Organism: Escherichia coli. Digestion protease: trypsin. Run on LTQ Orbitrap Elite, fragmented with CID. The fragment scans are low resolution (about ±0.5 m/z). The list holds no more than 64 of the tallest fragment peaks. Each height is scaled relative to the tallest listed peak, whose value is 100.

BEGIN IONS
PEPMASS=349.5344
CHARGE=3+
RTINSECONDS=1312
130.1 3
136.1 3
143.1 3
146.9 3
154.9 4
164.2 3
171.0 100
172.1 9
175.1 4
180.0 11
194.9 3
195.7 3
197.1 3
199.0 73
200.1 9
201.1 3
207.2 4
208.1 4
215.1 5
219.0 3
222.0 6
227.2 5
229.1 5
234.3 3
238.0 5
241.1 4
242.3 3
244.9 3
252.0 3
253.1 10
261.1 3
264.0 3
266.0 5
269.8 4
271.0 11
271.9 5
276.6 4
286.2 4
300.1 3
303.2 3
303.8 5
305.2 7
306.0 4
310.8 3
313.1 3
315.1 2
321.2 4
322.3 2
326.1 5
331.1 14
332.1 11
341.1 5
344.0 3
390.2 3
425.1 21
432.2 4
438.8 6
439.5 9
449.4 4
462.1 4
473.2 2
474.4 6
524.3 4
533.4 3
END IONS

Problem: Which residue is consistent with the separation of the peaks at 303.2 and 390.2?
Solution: The observed gap, 87.0, agrees with the residue mass of serine (S), 87.0.

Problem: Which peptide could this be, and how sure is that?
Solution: VVTLEDSRK 98%

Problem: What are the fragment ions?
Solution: y2 +RK (303.2); y3 +S (390.2); y4++ +D (253.1); y7++ +TLE (425.1); b2 +VV (199.0); b3 +T (300.1); a2 (171.0)